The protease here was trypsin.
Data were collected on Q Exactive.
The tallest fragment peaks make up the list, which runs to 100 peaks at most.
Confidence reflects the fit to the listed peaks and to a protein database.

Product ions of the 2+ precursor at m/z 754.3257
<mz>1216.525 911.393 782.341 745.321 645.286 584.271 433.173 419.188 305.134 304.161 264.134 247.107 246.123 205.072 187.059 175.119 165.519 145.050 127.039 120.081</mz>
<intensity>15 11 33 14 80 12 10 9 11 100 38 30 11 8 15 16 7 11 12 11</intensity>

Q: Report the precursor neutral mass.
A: Taking the proton mass 1.00728 off the m/z and then multiplying by 2 gives 1506.637 Da.

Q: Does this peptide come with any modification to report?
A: No.

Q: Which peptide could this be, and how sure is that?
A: QYGTFEHPEDER
P(correct): 99%

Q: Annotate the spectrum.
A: Imm-F = 120.081, y1+ = 175.119, a2+ = 264.134, y2+ = 304.161, y3+ = 419.188, b4-NH3+ = 433.173, y5+ = 645.286, precursor-H2O++ = 745.321, y6+ = 782.341, y7+ = 911.393, y10+ = 1216.525

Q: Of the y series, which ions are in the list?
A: y1, y2, y3, y5, y6, y7 and y10.

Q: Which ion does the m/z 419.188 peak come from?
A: m/z 419.188, ion y3+, the last 3 residues (DER), charge 1+.

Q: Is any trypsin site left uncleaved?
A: No site was missed.